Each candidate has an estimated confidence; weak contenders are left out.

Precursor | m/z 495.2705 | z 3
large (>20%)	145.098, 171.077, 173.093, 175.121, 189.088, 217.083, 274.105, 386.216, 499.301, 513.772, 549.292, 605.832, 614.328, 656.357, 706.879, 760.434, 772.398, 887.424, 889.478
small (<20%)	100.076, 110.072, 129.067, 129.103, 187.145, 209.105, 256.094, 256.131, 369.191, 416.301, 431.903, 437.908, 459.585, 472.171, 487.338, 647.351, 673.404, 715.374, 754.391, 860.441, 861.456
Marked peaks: 656.357 y12++ | 513.772 y9++ | 549.292 y10++ | 605.832 y11++ | 889.478 y8 | 145.098 a2 | 760.434 y7 | 175.121 y1 | 706.879 y13++ | 173.093 b2 | 437.908 y12+++ | 256.131 b3-H2O | 110.072 Imm-H | 487.338 y4 | 416.301 y3 | 209.105 AH internal | 673.404 y6 | 647.351 y12-H2O++
Peptide matches: {"ATTLAHESGEALKR": 0.99}
Intensity explained: 47%
Bonds covered: 11 of 13
Source protein: Methyl-accepting chemotaxis protein (DVU_3082, Q726M4)
Taxon: Nitratidesulfovibrio vulgaris
Stretches of unproven order: G9-E10, L12-K13
Probably mixed in: TDGTDIPNR, charge 2, m/z 494.74; its peaks: 217.083 b2 | 274.105 b3 | 386.216 y3 | 499.301 y4 | 614.328 y5 | 715.374 y6 | 772.398 y7 | 887.424 y8

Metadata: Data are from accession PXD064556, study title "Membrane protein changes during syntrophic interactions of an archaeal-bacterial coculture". Organisms in this study: Nitratidesulfovibrio vulgaris str. Hildenborough and Methanococcus maripaludis S2. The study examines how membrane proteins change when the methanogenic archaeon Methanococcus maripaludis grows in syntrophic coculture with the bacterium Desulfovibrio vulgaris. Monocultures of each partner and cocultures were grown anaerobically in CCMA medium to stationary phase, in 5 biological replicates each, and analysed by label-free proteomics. Conditions of this sample: material: whole cells; medium: CCMA medium, anaerobic, 37 °C; time: stationary phase. Digestion protease: trypsin. Fragmentation: HCD; instrument: Orbitrap Exploris 480.